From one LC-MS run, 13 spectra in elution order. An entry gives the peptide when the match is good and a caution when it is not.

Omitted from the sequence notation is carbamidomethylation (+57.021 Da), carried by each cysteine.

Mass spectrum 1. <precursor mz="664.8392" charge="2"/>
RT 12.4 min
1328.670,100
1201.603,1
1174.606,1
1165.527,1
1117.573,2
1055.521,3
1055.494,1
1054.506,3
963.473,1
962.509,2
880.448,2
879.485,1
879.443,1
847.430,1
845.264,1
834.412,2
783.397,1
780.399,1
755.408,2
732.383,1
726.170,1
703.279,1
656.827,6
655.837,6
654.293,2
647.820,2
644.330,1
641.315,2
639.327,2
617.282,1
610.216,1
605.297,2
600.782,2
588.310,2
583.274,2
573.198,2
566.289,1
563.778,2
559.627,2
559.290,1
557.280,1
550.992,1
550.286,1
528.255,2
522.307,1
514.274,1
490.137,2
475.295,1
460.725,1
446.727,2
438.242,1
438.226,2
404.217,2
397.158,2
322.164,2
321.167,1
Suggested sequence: GPGHTVRGEYQK, 90%
Modifications: none
Formula: C57H89N19O18
Bond coverage: 4 of 11
Order taken from the database: G1-P2, H4-V6, R7-Y10, Q11-K12
Ions assigned:
550.286 → y9-H2O^2
559.290 → y9^2
583.274 → b11-NH3^2
655.837 → p-H2O^2
780.399 → y6
962.509 → y8-H2O
1054.506 → b10
1117.573 → y9
1165.527 → b11-NH3
1174.606 → y10
1328.670 → p

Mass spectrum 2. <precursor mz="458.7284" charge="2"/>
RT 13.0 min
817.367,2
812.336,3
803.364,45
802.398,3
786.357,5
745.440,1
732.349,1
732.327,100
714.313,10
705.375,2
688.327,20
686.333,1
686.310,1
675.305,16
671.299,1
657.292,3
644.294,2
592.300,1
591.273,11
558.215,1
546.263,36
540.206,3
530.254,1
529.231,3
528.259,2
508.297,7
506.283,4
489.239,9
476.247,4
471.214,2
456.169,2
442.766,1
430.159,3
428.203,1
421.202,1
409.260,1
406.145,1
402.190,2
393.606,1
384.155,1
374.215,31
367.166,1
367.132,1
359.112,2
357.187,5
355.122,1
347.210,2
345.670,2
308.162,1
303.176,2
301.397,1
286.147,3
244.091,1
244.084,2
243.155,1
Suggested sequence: LAGEGDAGAR, 99%
Modifications: none
Formula: C36H61N13O15
Bond coverage: 8 of 9
Order taken from the database: A9-R10
Ions assigned:
244.091 → GEG internal
286.147 → y3-NH3
303.176 → y3
357.187 → y4-NH3
374.215 → y4
402.190 → y9^2
489.239 → y5
529.231 → y6-NH3
546.263 → y6
657.292 → y7-H2O
671.299 → b8
675.305 → y7
714.313 → y8-H2O
732.327 → y8
803.364 → y9

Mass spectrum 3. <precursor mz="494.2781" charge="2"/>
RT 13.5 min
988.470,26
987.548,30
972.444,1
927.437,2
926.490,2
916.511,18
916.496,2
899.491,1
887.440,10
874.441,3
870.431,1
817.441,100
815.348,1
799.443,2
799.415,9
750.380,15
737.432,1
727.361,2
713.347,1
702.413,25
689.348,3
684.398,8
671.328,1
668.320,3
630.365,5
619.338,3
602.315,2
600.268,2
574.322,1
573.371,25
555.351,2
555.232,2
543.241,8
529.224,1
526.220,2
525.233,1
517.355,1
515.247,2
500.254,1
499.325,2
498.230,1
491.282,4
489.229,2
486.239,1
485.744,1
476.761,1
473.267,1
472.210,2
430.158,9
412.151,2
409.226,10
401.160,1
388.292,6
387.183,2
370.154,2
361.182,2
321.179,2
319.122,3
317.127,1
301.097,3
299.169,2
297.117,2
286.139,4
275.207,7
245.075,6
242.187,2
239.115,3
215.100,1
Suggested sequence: AVDEGQLKK, 99%
Modifications: none
Formula: C42H74N12O15
Bond coverage: 7 of 8
Order taken from the database: none
Ions assigned:
242.187 → LK internal
245.075 → DE internal
275.207 → y2
286.139 → b3
299.169 → GQL internal
388.292 → y3
409.226 → y7^2
430.158 → DEGQ internal
472.210 → b5
499.325 → y4-NH3
573.371 → y5
600.268 → b6
684.398 → y6-H2O
702.413 → y6
713.347 → b7
799.443 → y7-H2O
817.441 → y7
899.491 → y8-NH3
916.511 → y8
987.548 → p

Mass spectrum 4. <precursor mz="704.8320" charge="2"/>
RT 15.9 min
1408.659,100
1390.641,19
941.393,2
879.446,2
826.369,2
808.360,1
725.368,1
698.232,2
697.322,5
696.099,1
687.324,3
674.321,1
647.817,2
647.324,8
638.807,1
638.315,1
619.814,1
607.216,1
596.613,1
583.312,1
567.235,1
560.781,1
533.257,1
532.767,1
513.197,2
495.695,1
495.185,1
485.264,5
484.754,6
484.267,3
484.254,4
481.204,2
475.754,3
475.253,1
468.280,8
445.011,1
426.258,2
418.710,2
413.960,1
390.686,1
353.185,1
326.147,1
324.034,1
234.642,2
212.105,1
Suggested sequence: DGGPDAAEIDHRR, 90%
Modifications: none
Formula: C56H89N21O22
Bond coverage: 5 of 12
Order taken from the database: G2-D5, A7-I9, H11-R13
Ions assigned:
468.280 → y3
475.253 → y8-H2O^2
475.754 → y8-NH3^2
484.254 → y8^2
495.185 → b6-H2O
513.197 → b6
532.767 → y9-H2O^2
533.257 → y9-NH3^2
583.312 → y4
638.315 → y12-H2O^2
638.807 → y12-NH3^2
647.324 → y12^2
808.360 → b9-H2O
826.369 → b9
879.446 → y7-NH3
941.393 → b10
1408.659 → p

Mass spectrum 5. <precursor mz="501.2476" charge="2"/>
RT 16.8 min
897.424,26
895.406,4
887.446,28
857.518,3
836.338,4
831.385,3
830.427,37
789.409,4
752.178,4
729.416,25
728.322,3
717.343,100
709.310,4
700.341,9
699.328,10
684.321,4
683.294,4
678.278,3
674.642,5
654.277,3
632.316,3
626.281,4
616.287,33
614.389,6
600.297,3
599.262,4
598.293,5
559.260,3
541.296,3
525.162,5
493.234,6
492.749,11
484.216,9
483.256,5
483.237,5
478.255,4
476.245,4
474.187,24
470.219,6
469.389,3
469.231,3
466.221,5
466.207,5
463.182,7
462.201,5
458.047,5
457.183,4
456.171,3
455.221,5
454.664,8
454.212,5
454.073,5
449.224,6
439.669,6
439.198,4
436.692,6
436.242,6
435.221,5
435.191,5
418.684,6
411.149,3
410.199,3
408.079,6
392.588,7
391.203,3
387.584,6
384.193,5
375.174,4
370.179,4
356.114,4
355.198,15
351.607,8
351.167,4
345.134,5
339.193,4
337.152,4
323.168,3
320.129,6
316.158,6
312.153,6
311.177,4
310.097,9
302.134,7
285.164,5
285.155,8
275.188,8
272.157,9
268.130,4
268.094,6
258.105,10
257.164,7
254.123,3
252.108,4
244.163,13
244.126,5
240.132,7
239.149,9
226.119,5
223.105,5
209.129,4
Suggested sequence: NGLTDQEPK, 99%
Modifications: none
Formula: C41H68N12O17
Bond coverage: 5 of 8
Order taken from the database: D5-E7, P8-K9
Ions assigned:
244.163 → y2
257.164 → a3
268.130 → b3-NH3
285.155 → b3
355.198 → y3-H2O
435.221 → y8-H2O^2
483.256 → y4-H2O
598.293 → y5-H2O
599.262 → y5-NH3
616.287 → y5
699.328 → y6-H2O
717.343 → y6
830.427 → y7
887.446 → y8

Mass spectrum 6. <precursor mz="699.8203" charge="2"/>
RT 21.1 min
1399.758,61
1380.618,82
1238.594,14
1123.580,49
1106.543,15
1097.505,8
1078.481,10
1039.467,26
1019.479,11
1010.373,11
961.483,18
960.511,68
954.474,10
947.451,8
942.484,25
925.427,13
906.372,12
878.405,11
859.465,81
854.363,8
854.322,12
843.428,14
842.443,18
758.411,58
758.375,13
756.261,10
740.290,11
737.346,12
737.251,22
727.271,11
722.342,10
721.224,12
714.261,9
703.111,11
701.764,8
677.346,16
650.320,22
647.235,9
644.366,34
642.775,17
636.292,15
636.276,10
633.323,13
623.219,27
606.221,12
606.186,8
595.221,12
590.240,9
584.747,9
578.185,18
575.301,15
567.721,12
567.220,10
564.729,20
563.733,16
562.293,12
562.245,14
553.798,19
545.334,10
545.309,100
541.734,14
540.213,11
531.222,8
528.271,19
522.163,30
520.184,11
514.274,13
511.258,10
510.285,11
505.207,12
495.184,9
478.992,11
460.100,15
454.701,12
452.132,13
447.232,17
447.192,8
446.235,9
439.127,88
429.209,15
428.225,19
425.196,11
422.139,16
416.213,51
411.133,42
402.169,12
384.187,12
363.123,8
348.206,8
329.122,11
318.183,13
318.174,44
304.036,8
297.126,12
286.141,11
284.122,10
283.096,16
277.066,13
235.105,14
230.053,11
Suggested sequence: CDYTTNVVQNGK, 99%
Modifications: only the fixed ones
Formula: C57H91N17O22S
Bond coverage: 9 of 11
Order taken from the database: N10-K12
Ions assigned:
318.174 → y3
411.133 → a3
416.213 → TTNV internal
428.225 → y4-H2O
429.209 → y4-NH3
439.127 → b3
446.235 → y4
522.163 → b4-H2O
528.271 → y5-NH3
545.309 → y5
562.293 → y10^2
623.219 → b5-H2O
644.366 → y6
737.251 → b6-H2O
758.411 → y7
842.443 → y8-NH3
854.322 → b7
859.465 → y8
942.484 → y9-H2O
960.511 → y9
1106.543 → y10-NH3
1123.580 → y10
1238.594 → y11

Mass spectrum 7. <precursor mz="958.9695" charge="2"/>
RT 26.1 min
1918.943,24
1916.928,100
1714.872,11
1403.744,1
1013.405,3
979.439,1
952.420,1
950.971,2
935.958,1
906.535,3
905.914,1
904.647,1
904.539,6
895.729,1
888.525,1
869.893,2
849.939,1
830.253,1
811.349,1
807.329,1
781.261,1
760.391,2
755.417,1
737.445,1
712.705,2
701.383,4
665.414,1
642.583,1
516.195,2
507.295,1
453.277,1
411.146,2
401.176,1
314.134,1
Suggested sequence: SDPTDPADDVPAAPAPKPR, 60%; alternatively none of these, 40%
Ions assigned:
516.195 → b5
665.414 → y6
701.383 → y14^2
904.539 → y9
1013.405 → b10
1714.872 → y17
1916.928 → p

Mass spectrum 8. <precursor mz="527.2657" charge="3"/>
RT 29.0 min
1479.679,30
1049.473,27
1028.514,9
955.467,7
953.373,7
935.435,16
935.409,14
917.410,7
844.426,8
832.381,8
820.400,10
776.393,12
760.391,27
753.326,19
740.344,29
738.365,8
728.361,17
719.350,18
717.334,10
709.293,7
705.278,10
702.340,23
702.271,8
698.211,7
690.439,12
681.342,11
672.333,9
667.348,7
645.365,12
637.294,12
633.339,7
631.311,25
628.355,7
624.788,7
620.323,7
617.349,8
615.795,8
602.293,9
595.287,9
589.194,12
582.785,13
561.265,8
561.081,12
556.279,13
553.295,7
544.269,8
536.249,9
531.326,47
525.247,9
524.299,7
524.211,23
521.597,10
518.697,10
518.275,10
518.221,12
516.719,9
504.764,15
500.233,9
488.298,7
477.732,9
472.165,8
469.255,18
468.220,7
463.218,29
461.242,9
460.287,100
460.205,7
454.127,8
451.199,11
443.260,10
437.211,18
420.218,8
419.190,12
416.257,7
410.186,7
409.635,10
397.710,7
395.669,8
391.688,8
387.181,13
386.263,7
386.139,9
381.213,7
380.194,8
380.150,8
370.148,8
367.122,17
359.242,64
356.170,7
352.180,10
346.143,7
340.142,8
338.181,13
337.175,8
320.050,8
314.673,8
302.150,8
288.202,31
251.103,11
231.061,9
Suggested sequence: AFLHSYTDNATAIR, 99%
Modifications: none
Formula: C70H106N20O22
Bond coverage: 10 of 13
Order taken from the database: A1-F2, L3-H4, I13-R14
Ions assigned:
288.202 → y2
314.673 → y6-NH3^2
338.181 → LHS internal
359.242 → y3
443.260 → y4-NH3
460.287 → y4
468.220 → b8^2
469.255 → b4
516.719 → b9-NH3^2
521.597 → p-NH3^3
525.247 → b9^2
531.326 → y5
556.279 → b5
615.795 → y11-H2O^2
645.365 → y6
672.333 → y12-H2O^2
681.342 → y12^2
719.350 → b6
760.391 → y7
820.400 → b7
844.426 → y8-NH3
917.410 → b8-H2O
935.435 → b8
1049.473 → b9

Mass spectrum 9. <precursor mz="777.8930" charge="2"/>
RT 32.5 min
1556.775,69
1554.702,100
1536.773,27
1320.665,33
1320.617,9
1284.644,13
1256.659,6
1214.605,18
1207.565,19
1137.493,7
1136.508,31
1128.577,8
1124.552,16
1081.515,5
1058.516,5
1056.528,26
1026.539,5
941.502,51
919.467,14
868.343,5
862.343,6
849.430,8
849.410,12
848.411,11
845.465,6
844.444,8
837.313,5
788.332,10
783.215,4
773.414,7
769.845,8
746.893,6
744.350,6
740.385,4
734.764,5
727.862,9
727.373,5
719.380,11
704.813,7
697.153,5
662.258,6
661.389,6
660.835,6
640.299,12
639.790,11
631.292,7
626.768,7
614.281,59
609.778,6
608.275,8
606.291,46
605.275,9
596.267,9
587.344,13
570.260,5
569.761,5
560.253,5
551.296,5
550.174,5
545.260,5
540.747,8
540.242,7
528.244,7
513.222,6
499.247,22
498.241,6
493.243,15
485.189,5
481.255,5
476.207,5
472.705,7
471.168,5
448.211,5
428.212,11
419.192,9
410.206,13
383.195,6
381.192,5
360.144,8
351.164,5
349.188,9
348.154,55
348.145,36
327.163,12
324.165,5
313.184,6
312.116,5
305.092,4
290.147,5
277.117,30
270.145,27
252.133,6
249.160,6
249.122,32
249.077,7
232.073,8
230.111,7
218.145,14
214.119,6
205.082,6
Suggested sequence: TPAASADPAGELALDR, 99%
Modifications: none
Formula: C65H107N19O25
Bond coverage: 11 of 15
Order taken from the database: P2-A3, G10-E11, A13-L14, D15-R16
Ions assigned:
230.111 → AAS internal
252.133 → b3-H2O
270.145 → b3
290.147 → y2
327.163 → PAAS internal
410.206 → b5-H2O
428.212 → b5
499.247 → b6
587.344 → y5
596.267 → b7-H2O
614.281 → b7
727.373 → y15^2
773.414 → y7
844.444 → y8
941.502 → y9
1056.528 → y10
1081.515 → b12
1214.605 → y12
Likely interfering peptide: FEAAGCAELGEAMAK/2 at m/z 777.85, with b2 277.117, b3 348.154, y3 349.188, b4 419.192, y6 606.291, y8 848.411, y11 1136.508

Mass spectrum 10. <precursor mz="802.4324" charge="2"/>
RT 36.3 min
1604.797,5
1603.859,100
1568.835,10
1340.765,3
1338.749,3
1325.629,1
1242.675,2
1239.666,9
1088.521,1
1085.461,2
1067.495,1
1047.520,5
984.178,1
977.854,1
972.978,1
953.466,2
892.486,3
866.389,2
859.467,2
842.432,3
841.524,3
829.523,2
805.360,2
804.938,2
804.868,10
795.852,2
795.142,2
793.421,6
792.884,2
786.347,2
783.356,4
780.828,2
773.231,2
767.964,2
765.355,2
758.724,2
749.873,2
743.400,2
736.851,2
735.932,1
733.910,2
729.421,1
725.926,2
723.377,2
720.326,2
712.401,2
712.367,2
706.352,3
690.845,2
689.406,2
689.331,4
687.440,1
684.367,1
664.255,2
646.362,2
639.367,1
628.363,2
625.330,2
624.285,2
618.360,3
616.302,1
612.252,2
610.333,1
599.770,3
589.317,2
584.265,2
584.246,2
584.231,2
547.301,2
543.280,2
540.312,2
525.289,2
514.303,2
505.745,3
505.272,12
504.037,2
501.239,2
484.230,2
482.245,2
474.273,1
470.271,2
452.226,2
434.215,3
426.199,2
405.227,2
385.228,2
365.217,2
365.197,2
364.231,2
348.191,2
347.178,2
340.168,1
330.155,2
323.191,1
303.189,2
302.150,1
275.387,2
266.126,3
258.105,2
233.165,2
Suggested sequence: HQVSIFYTAPTALR, 99%
Modifications: none
Formula: C74H114N20O20
Bond coverage: 7 of 13
Order taken from the database: I5-F6, T8-A9, P10-R14
Ions assigned:
266.126 → b2
347.178 → b3-H2O
365.197 → b3
365.217 → y7^2
434.215 → b4-H2O
452.226 → b4
540.312 → y5-NH3
547.301 → b5-H2O
712.367 → b6
712.401 → y7-NH3
729.421 → y7
733.910 → y13^2
793.421 → p-H2O^2
892.486 → y8
1047.520 → b9
1239.666 → y11
1338.749 → y12
1603.859 → p

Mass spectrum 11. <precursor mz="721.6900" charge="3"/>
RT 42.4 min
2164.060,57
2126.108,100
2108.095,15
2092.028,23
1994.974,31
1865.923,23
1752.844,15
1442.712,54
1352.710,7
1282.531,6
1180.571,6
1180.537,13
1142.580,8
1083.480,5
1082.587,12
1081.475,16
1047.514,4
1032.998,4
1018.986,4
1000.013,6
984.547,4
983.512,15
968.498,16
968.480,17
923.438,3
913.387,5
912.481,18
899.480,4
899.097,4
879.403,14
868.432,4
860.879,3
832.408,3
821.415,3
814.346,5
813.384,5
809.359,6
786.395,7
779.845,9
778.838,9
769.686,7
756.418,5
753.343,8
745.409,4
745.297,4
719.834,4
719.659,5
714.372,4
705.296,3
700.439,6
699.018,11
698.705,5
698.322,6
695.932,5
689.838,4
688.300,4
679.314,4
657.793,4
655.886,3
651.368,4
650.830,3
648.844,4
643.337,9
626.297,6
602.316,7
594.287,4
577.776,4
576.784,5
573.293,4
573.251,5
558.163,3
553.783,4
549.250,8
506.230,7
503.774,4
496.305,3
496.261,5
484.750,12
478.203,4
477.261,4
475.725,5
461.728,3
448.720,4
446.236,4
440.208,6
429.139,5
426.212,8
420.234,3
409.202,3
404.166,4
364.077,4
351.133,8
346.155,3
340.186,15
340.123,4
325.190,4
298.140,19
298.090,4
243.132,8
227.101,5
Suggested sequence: APEILECHMVAGGFDYLIK, 99%
Modifications: only the fixed ones
Formula: C98H151N23O28S2
Bond coverage: 10 of 18
Order taken from the database: L5-C7, G12-F14, D15-K19
Ions assigned:
298.140 → b3
340.186 → PEI internal
429.139 → CHM internal
475.725 → b8^2
626.297 → b11^2
651.368 → y5
813.384 → b7
912.481 → y8
983.512 → y9
1081.475 → b9
1082.587 → y10
1180.537 → b10
1752.844 → y15
1865.923 → y16
1994.974 → y17
2092.028 → y18

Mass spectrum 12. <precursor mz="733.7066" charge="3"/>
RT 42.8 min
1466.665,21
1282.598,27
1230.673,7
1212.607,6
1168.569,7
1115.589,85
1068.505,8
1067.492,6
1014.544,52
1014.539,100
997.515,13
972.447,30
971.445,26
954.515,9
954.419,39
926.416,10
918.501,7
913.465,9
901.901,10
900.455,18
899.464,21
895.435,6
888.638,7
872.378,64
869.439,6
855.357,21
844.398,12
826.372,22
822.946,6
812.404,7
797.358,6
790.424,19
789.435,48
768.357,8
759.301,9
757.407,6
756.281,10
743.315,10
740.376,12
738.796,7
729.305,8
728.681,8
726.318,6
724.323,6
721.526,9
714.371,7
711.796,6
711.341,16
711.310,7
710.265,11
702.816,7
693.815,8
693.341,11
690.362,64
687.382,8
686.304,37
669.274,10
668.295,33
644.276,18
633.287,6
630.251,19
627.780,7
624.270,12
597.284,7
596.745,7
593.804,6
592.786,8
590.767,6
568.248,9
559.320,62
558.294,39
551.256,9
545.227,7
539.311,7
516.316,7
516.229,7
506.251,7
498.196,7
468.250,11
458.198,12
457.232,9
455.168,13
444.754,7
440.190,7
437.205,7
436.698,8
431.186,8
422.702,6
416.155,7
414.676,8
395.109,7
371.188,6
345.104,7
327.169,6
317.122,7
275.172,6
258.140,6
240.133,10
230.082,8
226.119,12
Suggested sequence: VELDDNWVITPQVMGQVQK, 99%
Modifications: none
Formula: C97H155N25O31S
Bond coverage: 10 of 18
Order taken from the database: V1-D4, D5-N6, P11-Q12, G15-V17, Q18-K19
Ions assigned:
226.119 → PQ internal
258.140 → y2-NH3
275.172 → y2
327.169 → TPQ internal
345.104 → DDN internal
416.155 → DNW internal
457.232 → b4
558.294 → y10^2
559.320 → y5
668.295 → b6-H2O
669.274 → b6-NH3
686.304 → b6
690.362 → y6
757.407 → y13^2
789.435 → y7
855.357 → b7-NH3
872.378 → b7
900.455 → y8-NH3
954.419 → b8-NH3
971.445 → b8
972.447 → b8 iso1
997.515 → y9-NH3
1014.539 → y9
1067.492 → b9-NH3
1115.589 → y10
1168.569 → b10-NH3

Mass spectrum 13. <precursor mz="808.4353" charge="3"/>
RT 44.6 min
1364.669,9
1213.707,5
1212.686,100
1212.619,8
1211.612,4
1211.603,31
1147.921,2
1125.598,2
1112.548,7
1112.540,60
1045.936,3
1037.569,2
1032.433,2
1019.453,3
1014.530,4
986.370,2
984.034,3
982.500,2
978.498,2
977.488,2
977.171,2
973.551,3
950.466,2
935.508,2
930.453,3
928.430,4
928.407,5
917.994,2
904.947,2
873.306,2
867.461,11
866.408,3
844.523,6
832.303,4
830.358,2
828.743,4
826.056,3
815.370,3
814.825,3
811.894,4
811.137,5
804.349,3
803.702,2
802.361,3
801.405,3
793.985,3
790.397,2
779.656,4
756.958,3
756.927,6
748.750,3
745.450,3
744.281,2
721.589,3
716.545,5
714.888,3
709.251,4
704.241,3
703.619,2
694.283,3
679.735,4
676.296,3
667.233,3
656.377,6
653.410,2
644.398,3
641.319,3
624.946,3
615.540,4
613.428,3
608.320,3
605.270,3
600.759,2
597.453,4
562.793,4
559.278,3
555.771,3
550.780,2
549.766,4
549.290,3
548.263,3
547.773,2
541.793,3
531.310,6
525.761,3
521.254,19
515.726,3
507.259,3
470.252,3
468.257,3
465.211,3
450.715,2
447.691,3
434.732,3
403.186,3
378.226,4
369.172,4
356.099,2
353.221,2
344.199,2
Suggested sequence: NMPKDENVLAVPAAEVTIAEALK, 90%
Modifications: none
Formula: C106H179N27O35S
Bond coverage: 10 of 22
Order taken from the database: N1-V8, P12-A14, E20-K23
Ions assigned:
521.254 → b9^2
531.310 → y5
547.773 → b10-H2O^2
548.263 → b10-NH3^2
644.398 → y6
656.377 → y13^2
745.450 → y7
790.397 → b15^2
844.523 → y8
928.430 → b8
973.551 → y9
982.500 → b19^2
1112.540 → b10
1211.612 → b11
1212.686 → y12

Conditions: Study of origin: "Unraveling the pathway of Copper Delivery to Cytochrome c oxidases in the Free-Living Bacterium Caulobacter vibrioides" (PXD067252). Taxonomy: Caulobacter vibrioides NA1000. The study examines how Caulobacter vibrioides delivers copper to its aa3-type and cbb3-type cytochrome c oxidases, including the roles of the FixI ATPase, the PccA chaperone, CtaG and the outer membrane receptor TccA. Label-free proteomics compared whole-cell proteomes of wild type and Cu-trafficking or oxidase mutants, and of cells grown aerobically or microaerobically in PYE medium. Sample conditions: strain: NA1000; material: whole cells. The protease here was trypsin. Instrument for these spectra: timsTOF Pro.